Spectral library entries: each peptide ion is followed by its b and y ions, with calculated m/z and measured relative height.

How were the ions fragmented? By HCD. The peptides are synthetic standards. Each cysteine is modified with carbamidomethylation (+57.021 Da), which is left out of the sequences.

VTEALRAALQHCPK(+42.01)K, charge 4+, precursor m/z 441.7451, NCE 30
147.113 100 y(1)
201.123 90 b(2)
317.218 60 y(2)
356.184 190 y(5)^2+
414.271 390 y(3)
420.213 20 y(6)^2+
476.755 20 y(7)^2+
478.938 100 y(12)^3+
512.274 20 y(8)^2+
521.952 410 y(13)^3+
547.792 20 y(9)^2+
555.635 999 y(14)^3+
574.302 270 y(4)
625.843 20 y(10)^2+
682.385 60 y(11)^2+
711.361 210 y(5)
717.904 330 y(12)^2+
782.425 90 y(13)^2+
839.419 30 y(6)

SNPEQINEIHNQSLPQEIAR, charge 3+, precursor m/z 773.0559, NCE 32
175.119 80 y(1)
202.082 340 b(2)
246.156 60 y(2)
299.135 20 b(3)
357.201 140 y(6)^2+
359.240 80 y(3)
428.178 30 b(4)
488.283 60 y(4)
616.341 50 y(5)
646.839 290 y(11)^2+
703.381 110 y(12)^2+
713.394 999 y(6)
767.902 20 y(13)^2+
824.924 300 y(14)^2+
826.478 150 y(7)
881.466 280 y(15)^2+
913.510 290 y(8)
945.495 260 y(16)^2+
1010.016 160 y(17)^2+
1041.569 170 y(9)
1058.543 380 y(18)^2+
1155.612 280 y(10)
1292.671 190 y(11)
1405.755 30 y(12)

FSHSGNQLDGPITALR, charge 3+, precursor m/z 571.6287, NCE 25
175.119 50 y(1)
230.648 20 y(4)^2+
235.108 10 b(2)
288.203 50 y(2)
315.635 30 b(6)^2+
335.716 480 y(6)^2+
359.240 180 y(3)
364.227 220 y(7)^2+
372.167 30 b(3)
379.664 350 b(7)^2+
421.740 40 y(8)^2+
436.206 140 b(8)^2+
459.199 20 b(4)
460.288 599 y(4)
478.282 20 y(9)^2+
493.720 220 b(9)^2+
516.220 10 b(5)
522.231 70 b(10)^2+
570.757 30 b(11)^2+
573.372 170 y(5)
627.299 10 b(12)^2+
630.263 100 b(6)
670.425 400 y(6)
677.823 20 b(13)^2+
727.446 589 y(7)
758.322 649 b(7)
842.473 999 y(8)
871.406 90 b(8)
955.557 80 y(9)
986.433 150 b(9)
1043.454 140 b(10)

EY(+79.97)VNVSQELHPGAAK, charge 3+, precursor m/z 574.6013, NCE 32
147.113 170 y(1)
218.150 80 y(2)
289.187 40 y(3)
290.664 70 y(6)^2+
346.208 60 y(4)
347.206 30 y(7)^2+
373.080 220 b(2)
411.727 40 y(8)^2+
443.261 999 y(5)
472.148 70 b(3)
475.756 50 y(9)^2+
519.272 579 y(10)^2+
568.807 170 y(11)^2+
580.320 320 y(6)
586.191 110 b(4)
625.828 150 y(12)^2+
685.259 90 b(5)
693.404 230 y(7)
796.877 20 y(14)^2+
822.447 310 y(8)
950.505 110 y(9)
1037.537 360 y(10)
1136.606 40 y(11)

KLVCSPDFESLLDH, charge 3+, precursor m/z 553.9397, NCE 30
156.077 509 y(1)
242.186 60 b(2)
251.146 10 b(4)^2+
271.104 509 y(2)
292.656 50 y(5)^2+
341.255 230 b(3)
384.188 559 y(3)
400.702 40 b(7)^2+
430.711 60 y(7)^2+
474.236 30 b(8)^2+
497.272 250 y(4)
501.285 170 b(4)
536.751 130 y(9)^2+
538.758 30 b(9)^2+
580.267 30 y(10)^2+
582.274 20 b(10)^2+
584.304 999 y(5)
588.317 330 b(5)
713.346 260 y(6)
800.397 709 b(7)
860.415 110 y(7)
947.466 220 b(8)
975.442 40 y(8)
1072.495 20 y(9)
1076.508 40 b(9)
1163.540 20 b(10)

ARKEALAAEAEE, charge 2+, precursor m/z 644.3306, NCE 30
148.060 559 y(1)
228.146 50 b(2)
277.103 300 y(2)
348.140 240 y(3)
370.724 100 b(7)^2+
406.243 320 b(8)^2+
470.764 789 b(9)^2+
477.183 90 y(4)
485.283 110 b(4)
506.283 999 b(10)^2+
556.320 100 b(5)
570.804 949 b(11)^2+
669.404 310 b(6)
740.441 599 b(7)
811.478 420 b(8)
940.521 819 b(9)
1011.558 629 b(10)
1140.601 230 b(11)

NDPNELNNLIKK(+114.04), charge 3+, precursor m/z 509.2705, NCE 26
230.077 370 b(2)
261.156 110 y(1)
327.130 20 b(3)
389.251 130 y(2)
422.256 20 y(6)^2+
478.798 30 y(7)^2+
502.335 270 y(3)
543.319 20 y(8)^2+
570.215 80 b(5)
600.341 30 y(9)^2+
615.419 70 y(4)
648.867 999 y(10)^2+
683.299 40 b(6)
706.381 160 y(11)^2+
729.462 90 y(5)
797.342 30 b(7)
843.505 70 y(6)
911.385 60 b(8)
956.589 30 y(7)
1085.631 30 y(8)
1199.674 20 y(9)

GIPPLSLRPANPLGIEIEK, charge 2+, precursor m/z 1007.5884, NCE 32
147.113 90 y(1)
171.113 40 b(2)
268.166 30 b(3)
276.155 120 y(2)
389.239 110 y(3)
518.282 120 y(4)
558.830 20 b(11)^2+
607.356 120 b(12)^2+
631.366 30 y(5)
663.898 120 b(13)^2+
688.388 80 y(6)
692.409 20 b(14)^2+
813.472 10 b(16)^2+
834.520 40 b(8)
874.009 60 y(16)^2+
898.524 60 y(8)
922.536 999 y(17)^2+
1116.652 70 b(11)
1180.657 40 y(11)
1213.705 40 b(12)
1326.789 60 b(13)
1336.758 10 y(12)
1383.811 20 b(14)
1496.895 40 b(15)
1536.874 20 y(14)
1625.937 60 b(16)
1739.021 20 b(17)
1747.011 60 y(16)
1844.064 30 y(17)
1868.064 10 b(18)

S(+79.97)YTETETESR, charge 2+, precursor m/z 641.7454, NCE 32
175.119 80 y(1)
262.151 350 y(2)
331.069 90 b(2)
391.194 90 y(3)
432.117 50 b(3)
492.241 290 y(4)
621.284 350 y(5)
722.332 999 y(6)
851.374 420 y(7)
952.422 350 y(8)

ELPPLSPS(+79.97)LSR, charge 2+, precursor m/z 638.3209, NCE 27
175.119 10 y(1)
243.134 40 b(2)
517.258 999 y(9)^2+
639.286 30 y(5)
726.318 40 y(6)
936.455 80 y(8)
1033.508 80 y(9)

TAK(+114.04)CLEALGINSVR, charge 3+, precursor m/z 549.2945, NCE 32
173.092 60 b(2)
175.119 60 y(1)
274.187 20 y(2)
344.676 10 b(5)^2+
361.219 60 y(3)
379.730 20 y(7)^2+
409.197 40 b(6)^2+
415.230 50 b(3)
444.716 30 b(7)^2+
475.262 340 y(4)
575.261 30 b(4)
588.346 150 y(5)
645.368 999 y(6)
688.345 50 b(5)
737.396 10 y(12)^2+
758.452 210 y(7)
817.387 60 b(6)
829.489 180 y(8)
888.424 150 b(7)
958.532 40 y(9)
1058.530 30 b(9)

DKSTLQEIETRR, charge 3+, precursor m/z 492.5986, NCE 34
175.119 100 y(1)
216.638 40 y(3)^2+
244.129 50 b(2)
337.701 60 y(5)^2+
432.268 20 y(3)
466.251 60 y(7)^2+
522.793 120 y(8)^2+
561.310 20 y(4)
573.317 250 y(9)^2+
616.833 999 y(10)^2+
674.394 20 y(5)
803.437 20 y(6)
915.478 20 b(8)